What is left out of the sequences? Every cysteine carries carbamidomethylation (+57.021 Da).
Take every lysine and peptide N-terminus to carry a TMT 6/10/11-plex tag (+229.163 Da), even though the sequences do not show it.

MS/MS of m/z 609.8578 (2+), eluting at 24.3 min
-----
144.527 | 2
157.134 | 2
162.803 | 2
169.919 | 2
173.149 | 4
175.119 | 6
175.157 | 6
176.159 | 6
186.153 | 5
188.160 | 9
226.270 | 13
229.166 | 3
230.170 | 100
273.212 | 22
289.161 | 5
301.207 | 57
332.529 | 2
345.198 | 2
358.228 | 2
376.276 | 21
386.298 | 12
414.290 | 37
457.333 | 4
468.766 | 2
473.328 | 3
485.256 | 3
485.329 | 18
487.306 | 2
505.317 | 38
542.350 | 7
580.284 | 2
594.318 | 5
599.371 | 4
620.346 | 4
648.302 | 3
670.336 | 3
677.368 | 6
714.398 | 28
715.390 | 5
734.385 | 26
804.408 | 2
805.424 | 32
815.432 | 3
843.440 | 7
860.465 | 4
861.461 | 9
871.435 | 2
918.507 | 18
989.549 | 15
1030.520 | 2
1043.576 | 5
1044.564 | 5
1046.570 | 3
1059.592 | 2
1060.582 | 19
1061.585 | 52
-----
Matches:
1. AIAGGDEK, 0.99
Formula: C47[13C]8H93N11[15N]2O17
Monoisotopic mass: 1217.7021 Da
Error: -0.9 ppm
Explained intensity: 67%
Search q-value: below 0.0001
Taxon: Homo sapiens
Order not fixed by the main ion series: none
Marked peaks: 376.276 y1; 505.317 y2; 620.346 y3; 677.368 y4; 734.385 y5; 805.424 y6; 918.507 y7; 301.207 b1; 414.290 b2; 485.329 b3; 542.350 b4; 599.371 b5; 714.398 b6; 843.440 b7; 487.306 y2-18; 273.212 a1; 386.298 a2; 457.333 a3; 230.170 whole tag

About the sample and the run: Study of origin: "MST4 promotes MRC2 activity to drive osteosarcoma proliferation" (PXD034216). Sampled organism(s): Homo sapiens. Sample details: strain: SaOS-2; material: osteosarcoma cells; tmt mix: MST4 overexpression and empty vector control, three replicates each. Enzyme used for proteolysis: trypsin. Fragmentation: HCD; instrument: Orbitrap Fusion.